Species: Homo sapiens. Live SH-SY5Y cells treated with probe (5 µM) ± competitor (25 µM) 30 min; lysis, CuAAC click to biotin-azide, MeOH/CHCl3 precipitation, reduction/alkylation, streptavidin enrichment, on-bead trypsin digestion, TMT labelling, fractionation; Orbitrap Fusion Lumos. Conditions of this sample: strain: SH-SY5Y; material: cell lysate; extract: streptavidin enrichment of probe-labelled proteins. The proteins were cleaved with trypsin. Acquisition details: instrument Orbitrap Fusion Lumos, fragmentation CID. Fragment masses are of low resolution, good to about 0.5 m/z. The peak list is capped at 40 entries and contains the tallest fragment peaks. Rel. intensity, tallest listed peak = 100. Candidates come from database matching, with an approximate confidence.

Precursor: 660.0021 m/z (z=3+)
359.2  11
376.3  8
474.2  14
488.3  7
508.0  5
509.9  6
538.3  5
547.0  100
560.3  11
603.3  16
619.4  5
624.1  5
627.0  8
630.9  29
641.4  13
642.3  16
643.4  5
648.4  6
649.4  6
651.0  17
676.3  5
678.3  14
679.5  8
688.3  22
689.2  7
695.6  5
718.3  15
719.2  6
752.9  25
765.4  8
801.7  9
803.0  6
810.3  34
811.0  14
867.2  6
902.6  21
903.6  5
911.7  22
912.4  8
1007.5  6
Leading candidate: [TMT6plex]-EEDDK[TMT6plex]WQDDLAR
How sure: 99%
PTMs: a TMT 6/10/11-plex tag on the N-terminus and a TMT 6/10/11-plex tag on K5
Chemical formula: C79[13C]8H134N20[15N]2O30
Calculated mass: 1976.9845 Da
Precursor mass error: -0.0 ppm
Share of listed intensity explained: 40%
Bond coverage: 8 of 11
Observed mass: 1976.984 Da
Peak annotations: 359.2: y_3 or b_1 | 474.2: y_4 | 488.3: b_2 | 538.3: b_5²⁺ | 603.3: b_3 | 630.9: y_8²⁺ | 688.3: y_9²⁺ | 695.6: b_7²⁺ | 718.3: b_4 | 719.2: b_4 isotope | 752.9: b_8²⁺ | 810.3: y_11²⁺ or b_9²⁺ | 867.2: b_10²⁺ | 902.6: b_11²⁺